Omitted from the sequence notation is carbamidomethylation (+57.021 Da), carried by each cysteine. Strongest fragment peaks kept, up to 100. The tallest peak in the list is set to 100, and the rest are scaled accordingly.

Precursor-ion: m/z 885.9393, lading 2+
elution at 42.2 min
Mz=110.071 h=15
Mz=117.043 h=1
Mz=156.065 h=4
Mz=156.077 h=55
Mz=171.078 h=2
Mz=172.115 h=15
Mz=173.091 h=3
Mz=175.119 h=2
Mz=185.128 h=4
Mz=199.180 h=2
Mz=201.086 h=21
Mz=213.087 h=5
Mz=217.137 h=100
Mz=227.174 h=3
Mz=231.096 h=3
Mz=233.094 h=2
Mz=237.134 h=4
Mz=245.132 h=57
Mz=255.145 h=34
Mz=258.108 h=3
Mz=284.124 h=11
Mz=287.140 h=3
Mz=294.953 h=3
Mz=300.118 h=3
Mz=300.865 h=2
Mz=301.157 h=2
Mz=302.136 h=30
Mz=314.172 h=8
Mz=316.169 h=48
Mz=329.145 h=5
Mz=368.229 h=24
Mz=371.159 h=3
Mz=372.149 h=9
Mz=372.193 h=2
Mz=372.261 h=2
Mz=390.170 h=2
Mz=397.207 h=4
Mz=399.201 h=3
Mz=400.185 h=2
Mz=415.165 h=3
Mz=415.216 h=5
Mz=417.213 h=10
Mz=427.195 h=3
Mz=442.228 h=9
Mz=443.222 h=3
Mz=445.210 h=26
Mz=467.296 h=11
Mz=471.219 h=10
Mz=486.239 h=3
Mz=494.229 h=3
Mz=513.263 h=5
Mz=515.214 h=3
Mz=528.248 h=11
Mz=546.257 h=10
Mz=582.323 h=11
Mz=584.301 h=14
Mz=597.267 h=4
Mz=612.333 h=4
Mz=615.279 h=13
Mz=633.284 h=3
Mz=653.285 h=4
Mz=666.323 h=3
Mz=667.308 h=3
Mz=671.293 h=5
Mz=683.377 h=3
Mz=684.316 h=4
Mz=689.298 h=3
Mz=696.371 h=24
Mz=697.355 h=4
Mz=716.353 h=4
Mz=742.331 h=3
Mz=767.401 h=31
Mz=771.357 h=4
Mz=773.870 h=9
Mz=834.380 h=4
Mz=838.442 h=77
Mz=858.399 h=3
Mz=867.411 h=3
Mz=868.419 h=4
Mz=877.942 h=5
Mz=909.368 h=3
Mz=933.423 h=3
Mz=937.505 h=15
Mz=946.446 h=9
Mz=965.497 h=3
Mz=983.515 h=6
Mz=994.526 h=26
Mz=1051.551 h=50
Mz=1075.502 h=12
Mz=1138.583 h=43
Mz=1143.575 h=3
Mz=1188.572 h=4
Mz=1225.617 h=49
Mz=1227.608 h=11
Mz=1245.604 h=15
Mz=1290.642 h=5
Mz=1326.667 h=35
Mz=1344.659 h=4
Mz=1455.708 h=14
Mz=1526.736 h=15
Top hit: MIAETSSGGVAANDVIVH 0.99
Chemical formula: C74H123N21O27S
Theoretical neutral mass: 1769.8618 Da
Error: +1.3 ppm
Bond coverage: 16 of 17
Protein match: Aldehyde dehydrogenase, dimeric NADP-preferring (ALDH3A1, P30838)
Taxon: Homo sapiens
Measured neutral mass: 1769.864 Da
Order not shown by the fragments: M1-I2
Matched peaks: 110.071: immonium H; 156.077: y1+; 173.091: internal AE-CO; 185.128: internal IA; 201.086: internal AE; 213.087: internal ET-H2O; 217.137: a2+; 231.096: internal ET; 237.134: y2-H2O+; 245.132: b2+; 255.145: y2+; 284.124: internal AET-H2O; 302.136: internal AET; 314.172: internal IAE; 316.169: b3+; 329.145: internal NDV; 368.229: y3+; 372.149: internal AAND; 400.185: internal ANDV; 415.216: internal IAET; 417.213: a4+; 427.195: b4-H2O+; 442.228: internal NDVI; 445.210: b4+; 467.296: y4+; 528.248: b5-H2O+; 546.257: b5+; 582.323: y5+; 615.279: b6-H2O+; 633.284: b6+; 696.371: y6+; 767.401: y7+; 838.442: y8+; 933.423: b10+; 937.505: y9+; 994.526: y10+; 1051.551: y11+; 1075.502: b12+; 1138.583: y12+; 1225.617: y13+; 1326.667: y14+; 1455.708: y15+; 1526.736: y16+

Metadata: Taxonomy: Homo sapiens. Precursors were fragmented using HCD.